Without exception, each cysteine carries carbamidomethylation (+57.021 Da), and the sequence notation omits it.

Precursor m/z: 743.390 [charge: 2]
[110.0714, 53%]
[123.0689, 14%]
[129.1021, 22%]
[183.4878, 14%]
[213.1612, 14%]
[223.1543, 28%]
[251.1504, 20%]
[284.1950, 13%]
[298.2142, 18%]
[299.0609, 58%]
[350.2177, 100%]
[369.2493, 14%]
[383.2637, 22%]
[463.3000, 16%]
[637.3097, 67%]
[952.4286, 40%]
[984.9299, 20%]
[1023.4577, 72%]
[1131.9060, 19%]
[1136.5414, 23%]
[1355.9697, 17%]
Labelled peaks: 952.4286 = y9, 1023.4577 = y10 +A, 1136.5414 = y11 +I, 637.3097 = y12^2+ +H, 213.1612 = b2 +VI, 350.2177 = b3 +H, 463.3000 = b4 +I, 129.1021 = y1-H2O, 223.1543 = IH-CO internal, 251.1504 = IH internal, 110.0714 = immonium H
Potential peptides:
#1 VIHIAGDSFENGVK | 90%
PTMs: none
Chemical formula: C66H104N18O21
Matched intensity: 69%
Bond coverage: 4 of 13
Protein: Uncharacterized protein Y92H12BR.3 (Y92H12BR.3, Q9BPN8)

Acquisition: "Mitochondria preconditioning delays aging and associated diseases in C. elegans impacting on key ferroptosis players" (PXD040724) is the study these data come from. The sample comes from Caenorhabditis elegans. Experimental condition: material: whole worms; extract: tryptic digest of worm lysate. Peptides were generated by digestion with trypsin. Recorded on Q Exactive.